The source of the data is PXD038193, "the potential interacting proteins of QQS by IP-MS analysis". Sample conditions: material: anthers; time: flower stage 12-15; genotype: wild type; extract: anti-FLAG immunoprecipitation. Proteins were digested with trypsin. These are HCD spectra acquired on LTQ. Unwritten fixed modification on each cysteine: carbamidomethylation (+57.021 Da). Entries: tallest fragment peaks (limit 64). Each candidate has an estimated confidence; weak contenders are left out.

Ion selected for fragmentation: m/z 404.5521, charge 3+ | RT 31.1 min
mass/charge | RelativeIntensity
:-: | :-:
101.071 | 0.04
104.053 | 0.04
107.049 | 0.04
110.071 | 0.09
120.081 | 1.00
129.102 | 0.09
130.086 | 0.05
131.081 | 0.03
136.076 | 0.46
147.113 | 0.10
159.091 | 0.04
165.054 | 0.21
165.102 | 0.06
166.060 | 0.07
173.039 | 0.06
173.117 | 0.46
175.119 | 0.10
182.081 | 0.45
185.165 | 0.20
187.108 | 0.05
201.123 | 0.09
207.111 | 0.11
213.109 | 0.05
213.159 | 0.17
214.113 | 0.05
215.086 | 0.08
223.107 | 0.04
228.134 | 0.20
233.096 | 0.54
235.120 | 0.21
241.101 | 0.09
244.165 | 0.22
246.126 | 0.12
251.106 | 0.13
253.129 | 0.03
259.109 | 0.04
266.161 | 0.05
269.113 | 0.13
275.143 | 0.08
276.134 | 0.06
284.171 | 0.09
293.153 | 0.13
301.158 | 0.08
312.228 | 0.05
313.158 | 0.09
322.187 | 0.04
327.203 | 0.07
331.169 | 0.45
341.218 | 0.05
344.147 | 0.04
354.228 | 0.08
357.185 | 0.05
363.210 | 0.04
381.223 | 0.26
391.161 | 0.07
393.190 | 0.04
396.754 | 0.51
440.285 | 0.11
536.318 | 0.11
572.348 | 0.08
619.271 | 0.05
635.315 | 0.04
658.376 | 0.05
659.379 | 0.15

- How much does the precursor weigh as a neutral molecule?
  Neutral mass: 1210.634 Da; formula: (m/z − 1.00728) × 3.

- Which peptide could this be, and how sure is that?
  {"FQDLDLVPHK": "99%"}

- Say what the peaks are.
  120.081 -> imm. F, 381.223 -> y3, 147.113 -> y1, 284.171 -> y2, 129.102 -> y1-H2O, 110.071 -> imm. H, 391.161 -> b3, 276.134 -> b2, 266.161 -> y2-H2O, 130.086 -> y1-NH3, 619.271 -> b5, 259.109 -> b2-NH3, 344.147 -> internal DLD, 101.071 -> imm. Q

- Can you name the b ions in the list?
  b2, b3 and b5.

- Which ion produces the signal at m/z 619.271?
  At m/z 619.271 the ion is b5, which denotes the first 5 residues (FQDLD), charge 1+.

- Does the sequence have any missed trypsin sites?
  There are none.